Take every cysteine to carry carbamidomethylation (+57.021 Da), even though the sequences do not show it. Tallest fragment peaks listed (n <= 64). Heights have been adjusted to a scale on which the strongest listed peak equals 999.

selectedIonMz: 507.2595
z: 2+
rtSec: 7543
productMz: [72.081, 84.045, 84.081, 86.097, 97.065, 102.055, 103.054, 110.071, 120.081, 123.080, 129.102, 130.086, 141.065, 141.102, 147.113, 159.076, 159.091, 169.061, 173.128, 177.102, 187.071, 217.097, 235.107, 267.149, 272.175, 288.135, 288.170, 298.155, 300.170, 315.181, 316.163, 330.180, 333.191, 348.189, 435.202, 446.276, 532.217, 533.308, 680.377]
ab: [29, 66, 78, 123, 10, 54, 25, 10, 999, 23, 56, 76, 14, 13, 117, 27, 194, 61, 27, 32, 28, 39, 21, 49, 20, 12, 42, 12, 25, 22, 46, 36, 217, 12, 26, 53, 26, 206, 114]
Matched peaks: 147.113 (y1), 333.191 (y2), 446.276 (y3), 533.308 (y4), 680.377 (y5), 187.071 (b2), 129.102 (y1-H2O), 130.086 (y1-NH3), 315.181 (y2-H2O), 316.163 (y2-NH3), 169.061 (b2-H2O), 102.055 (a1), 159.076 (a2), 217.097 (FS-H2O internal), 235.107 (FS internal), 272.175 (LW-CO internal), 300.170 (LW internal), 330.180 (FSL-H2O internal), 348.189 (FSL internal), 84.045 (immonium E-H2O), 84.081 (immonium K-NH3), 86.097 (immonium L/I), 120.081 (immonium F), 159.091 (immonium W)
Proposed sequence: EGFFSLWK
Confidence: almost certain, 99%
Other possibilities: none
Modified residues: none | Theoretical neutral mass: 1012.5018 Da | Precursor error: +2.6 ppm | Intensity explained: 88% | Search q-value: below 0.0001 | Neutral mass: 1012.504 Da | Order not fixed by the main ion series: E1-G2

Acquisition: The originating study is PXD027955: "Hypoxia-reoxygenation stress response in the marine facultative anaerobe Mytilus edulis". The sample comes from Mytilus edulis. Recorded for this sample: material: digestive gland mitochondria; extract: phosphoprotein enrichment; treatment: normoxic control. Proteolysis was carried out with trypsin. Measured on Q Exactive.